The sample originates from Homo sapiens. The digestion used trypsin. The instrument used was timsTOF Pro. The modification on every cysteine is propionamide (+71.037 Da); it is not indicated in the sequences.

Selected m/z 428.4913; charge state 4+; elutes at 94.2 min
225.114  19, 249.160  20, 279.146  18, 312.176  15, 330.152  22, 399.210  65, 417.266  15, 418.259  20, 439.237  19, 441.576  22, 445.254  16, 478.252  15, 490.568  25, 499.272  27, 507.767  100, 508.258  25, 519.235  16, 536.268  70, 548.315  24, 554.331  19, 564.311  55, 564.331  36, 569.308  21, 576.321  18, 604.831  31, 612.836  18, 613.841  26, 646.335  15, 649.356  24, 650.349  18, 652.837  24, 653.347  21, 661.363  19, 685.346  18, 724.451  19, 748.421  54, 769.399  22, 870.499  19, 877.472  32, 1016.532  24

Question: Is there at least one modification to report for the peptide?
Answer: No reportable modification.

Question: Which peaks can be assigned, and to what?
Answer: {"312.176": "y2", "399.210": "y3", "536.268": "y4", "649.356": "y5", "748.421": "y6", "877.472": "y7", "439.237": "y7++", "507.767": "y8++", "564.311": "y9++", "612.836": "y10++", "661.363": "y11++", "519.235": "y4-NH3", "652.837": "y11-NH3++", "249.160": "a2", "576.321": "PIHEV internal"}

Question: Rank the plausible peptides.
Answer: {"YLLPPIHEVIHSHR": "confident, 99%"}

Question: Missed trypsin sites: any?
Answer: Missed sites: 0.

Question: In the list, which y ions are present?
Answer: y2, y3, y4, y5, y6, y7, y8, y9, y10 and y11.

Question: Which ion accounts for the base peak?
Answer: The annotation at m/z 507.767 is y8++, which stands for the last 8 residues (HEVIHSHR), charge 2+.